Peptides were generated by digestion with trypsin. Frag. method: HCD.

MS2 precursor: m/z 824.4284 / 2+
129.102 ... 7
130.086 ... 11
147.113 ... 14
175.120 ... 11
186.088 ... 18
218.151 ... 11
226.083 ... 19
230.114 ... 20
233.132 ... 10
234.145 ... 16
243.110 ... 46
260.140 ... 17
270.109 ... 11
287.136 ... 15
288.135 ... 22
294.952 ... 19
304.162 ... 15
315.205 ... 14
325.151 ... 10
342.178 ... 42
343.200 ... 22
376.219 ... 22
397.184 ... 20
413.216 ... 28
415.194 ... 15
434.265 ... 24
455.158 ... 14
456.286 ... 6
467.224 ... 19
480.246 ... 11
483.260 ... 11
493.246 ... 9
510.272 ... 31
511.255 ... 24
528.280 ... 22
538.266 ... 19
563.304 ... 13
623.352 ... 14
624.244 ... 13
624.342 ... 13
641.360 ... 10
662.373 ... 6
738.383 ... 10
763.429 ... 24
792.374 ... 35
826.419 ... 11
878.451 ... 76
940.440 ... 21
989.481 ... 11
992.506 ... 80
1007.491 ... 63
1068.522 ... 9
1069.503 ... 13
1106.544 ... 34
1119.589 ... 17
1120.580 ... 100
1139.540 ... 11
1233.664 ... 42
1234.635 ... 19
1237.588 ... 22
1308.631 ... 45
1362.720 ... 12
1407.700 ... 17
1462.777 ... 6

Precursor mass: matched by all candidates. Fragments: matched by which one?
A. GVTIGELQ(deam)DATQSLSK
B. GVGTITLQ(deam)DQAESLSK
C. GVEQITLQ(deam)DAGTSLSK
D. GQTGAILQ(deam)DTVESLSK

D. How many b and y ions match? 3 for A, 4 for B, 5 for C and 16 for D.

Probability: 0.98
Ion assignments: 129.102 = y1-H2O | 130.086 = y1-NH3 | 147.113 = y1 | 186.088 = b2 | 230.114 = int. QT | 234.145 = y2 | 270.109 = b3-NH3 | 287.136 = b3 | 343.200 = int. TGAI | 397.184 = b5-H2O | 415.194 = b5 | 434.265 = y4 | 510.272 = b6-H2O | 511.255 = b6-NH3 | 528.280 = b6 | 563.304 = y5 | 623.352 = b7-H2O | 624.342 = b7-NH3 | 641.360 = b7 | 662.373 = y6 | 763.429 = y7 | 878.451 = y8 | 989.481 = y9-H2O | 1007.491 = y9 | 1068.522 = b11-NH3 | 1120.580 = y10 | 1233.664 = y11 | 1462.777 = y14